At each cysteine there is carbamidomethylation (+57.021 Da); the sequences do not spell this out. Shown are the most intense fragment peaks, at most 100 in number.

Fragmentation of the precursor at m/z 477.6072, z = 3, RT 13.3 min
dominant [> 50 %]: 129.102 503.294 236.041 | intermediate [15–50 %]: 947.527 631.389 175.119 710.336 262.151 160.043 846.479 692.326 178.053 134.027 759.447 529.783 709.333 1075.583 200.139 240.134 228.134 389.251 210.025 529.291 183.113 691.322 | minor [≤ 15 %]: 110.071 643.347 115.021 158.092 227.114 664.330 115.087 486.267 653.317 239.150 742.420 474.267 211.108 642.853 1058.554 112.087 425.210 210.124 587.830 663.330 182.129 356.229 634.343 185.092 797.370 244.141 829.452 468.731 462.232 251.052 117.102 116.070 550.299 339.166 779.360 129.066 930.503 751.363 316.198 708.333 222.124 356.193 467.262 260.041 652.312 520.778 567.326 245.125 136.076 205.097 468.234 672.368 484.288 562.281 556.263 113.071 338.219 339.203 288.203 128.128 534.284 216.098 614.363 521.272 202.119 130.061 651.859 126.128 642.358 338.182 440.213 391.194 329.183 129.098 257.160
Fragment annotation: 175.119 -> y1 +R | 288.203 -> y2 +L | 389.251 -> y3 +T | 503.294 -> y4 +N | 631.389 -> y5 +K | 316.198 -> y5++ | 759.447 -> y6 +Q | 846.479 -> y7 +S | 947.527 -> y8 +T | 474.267 -> y8++ | 1075.583 -> y9 +Q | 587.830 -> y10++ +V | 651.859 -> y11++ +Q | 257.160 -> b2 +KQ | 356.229 -> b3 +V | 484.288 -> b4 +Q | 672.368 -> b6 +TS | 158.092 -> y1-NH3 | 486.267 -> y4-NH3 | 614.363 -> y5-NH3 | 742.420 -> y6-NH3 | 829.452 -> y7-NH3 | 930.503 -> y8-NH3 | 1058.554 -> y9-NH3 | 529.291 -> y9-H2O++ | 529.783 -> y9-NH3++ | 642.853 -> y11-H2O++ | 643.347 -> y11-NH3++ | 239.150 -> b2-H2O | 240.134 -> b2-NH3 | 338.219 -> b3-H2O | 339.203 -> b3-NH3 | 467.262 -> b4-NH3 | 567.326 -> b5-H2O | 200.139 -> int. QV-CO | 216.098 -> int. SQ | 228.134 -> int. QV | 329.183 -> int. VQT | 356.193 -> int. QVQ | 112.087 -> immonium R-NH3
Rank 1: KQVQTSQKNTLR
Est. probability: 99%
Formula: C59H107N21O20
Calculated monoisotopic mass: 1429.8001 Da
Precursor mass error: -0.2 ppm
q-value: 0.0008
Protein match: Desmoplakin (Dsp, E9Q557)
Protein positions: 2463-2474
Protein's organism: Mus musculus
Neutral mass: 1429.800 Da
Order taken from the database: none

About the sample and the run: Organisms in this study: Acyrthosiphon pisum and Mus musculus. Sample conditions: material: tissue membrane protein fraction (pooled TMT mix of six tissues); tmt channels: kidney, heart, brain, liver, brown adipose tissue, white adipose tissue (2 replicates each), tissue mixture; extract: SDC-ACE enriched de-palmitoylated peptides; method: TMTpro labelling, high pH RP fractionation, Orbitrap Exploris 480, HCD; fraction: high pH fraction 02. The digesting enzyme was trypsin. Fragmentation method: HCD.